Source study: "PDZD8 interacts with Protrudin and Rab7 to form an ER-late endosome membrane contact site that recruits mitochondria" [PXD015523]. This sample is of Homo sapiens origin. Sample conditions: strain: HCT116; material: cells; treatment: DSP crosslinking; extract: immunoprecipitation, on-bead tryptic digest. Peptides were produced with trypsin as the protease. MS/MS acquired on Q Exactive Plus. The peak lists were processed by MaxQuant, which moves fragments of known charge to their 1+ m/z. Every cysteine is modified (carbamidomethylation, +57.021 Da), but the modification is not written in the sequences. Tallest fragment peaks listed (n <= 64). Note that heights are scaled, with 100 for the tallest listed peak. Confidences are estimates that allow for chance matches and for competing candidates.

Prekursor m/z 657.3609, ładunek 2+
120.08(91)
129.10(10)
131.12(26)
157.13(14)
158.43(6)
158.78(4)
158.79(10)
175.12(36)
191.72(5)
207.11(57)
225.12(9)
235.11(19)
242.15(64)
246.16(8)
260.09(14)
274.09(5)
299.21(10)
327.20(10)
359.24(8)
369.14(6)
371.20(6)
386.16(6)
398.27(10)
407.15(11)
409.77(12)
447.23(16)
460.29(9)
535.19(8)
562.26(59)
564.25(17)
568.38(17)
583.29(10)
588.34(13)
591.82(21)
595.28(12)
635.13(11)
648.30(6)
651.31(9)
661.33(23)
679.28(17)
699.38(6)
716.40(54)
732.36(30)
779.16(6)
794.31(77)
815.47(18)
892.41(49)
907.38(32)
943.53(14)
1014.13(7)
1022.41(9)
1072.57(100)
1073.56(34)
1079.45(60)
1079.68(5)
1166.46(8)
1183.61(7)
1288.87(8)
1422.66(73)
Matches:
1. IQEQVQQTLAR	confident
Formula: C55H96N18O19
Monoisotopic mass: 1312.7099 Da
Precursor error: -2.0 ppm
Bond coverage: 9 of 10
Taxon: Homo sapiens
Stretches of unproven order: I1-Q2
Ions assigned:
| m/z | ion |
|---|---|
| 175.12 | y1 |
| 246.16 | y2 |
| 359.24 | y3 |
| 460.29 | y4 |
| 588.34 | y5 |
| 716.40 | y6 |
| 815.47 | y7 |
| 943.53 | y8 |
| 1072.57 | y9 |
| 242.15 | b2 |
| 371.20 | b3 |
| 699.38 | y6-NH3 |
| 1183.61 | y10-NH3 |
| 591.82 | y10-H2O++ |
| 225.12 | b2-NH3 |
| 386.16 | int(QEQ) |